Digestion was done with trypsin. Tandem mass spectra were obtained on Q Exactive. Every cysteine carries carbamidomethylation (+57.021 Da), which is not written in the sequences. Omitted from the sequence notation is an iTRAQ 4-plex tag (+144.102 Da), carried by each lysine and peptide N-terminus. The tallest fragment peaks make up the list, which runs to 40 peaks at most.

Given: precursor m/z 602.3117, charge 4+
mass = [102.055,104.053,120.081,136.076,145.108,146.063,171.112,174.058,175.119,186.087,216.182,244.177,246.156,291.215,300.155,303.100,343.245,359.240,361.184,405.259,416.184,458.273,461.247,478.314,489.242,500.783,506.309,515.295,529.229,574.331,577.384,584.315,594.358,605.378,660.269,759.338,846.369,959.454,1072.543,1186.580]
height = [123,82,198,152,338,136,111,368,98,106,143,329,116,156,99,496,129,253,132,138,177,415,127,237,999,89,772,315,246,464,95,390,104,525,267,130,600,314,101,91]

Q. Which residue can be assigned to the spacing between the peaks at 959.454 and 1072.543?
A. For a gap of 113.089, the match is leucine or isoleucine (L/I), with residue mass 113.084.

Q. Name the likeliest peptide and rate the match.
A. TLFVPTNTMANLISVMGHCR
Confidence: 99%
Alternatives: none

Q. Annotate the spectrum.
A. {"175.119": "y(1)", "529.229": "y(4)", "660.269": "y(5)", "759.338": "y(6)", "846.369": "y(7)", "959.454": "y(8)", "1072.543": "y(9)", "1186.580": "y(10)", "246.156": "b(1)", "359.240": "b(2)", "506.309": "b(3)", "605.378": "b(4)", "478.314": "a(3)", "577.384": "a(4)", "104.053": "imm. M", "120.081": "imm. F", "145.108": "intact tag"}

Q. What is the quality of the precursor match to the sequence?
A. The deviation from the calculated m/z of 602.3108 is +1.5 ppm.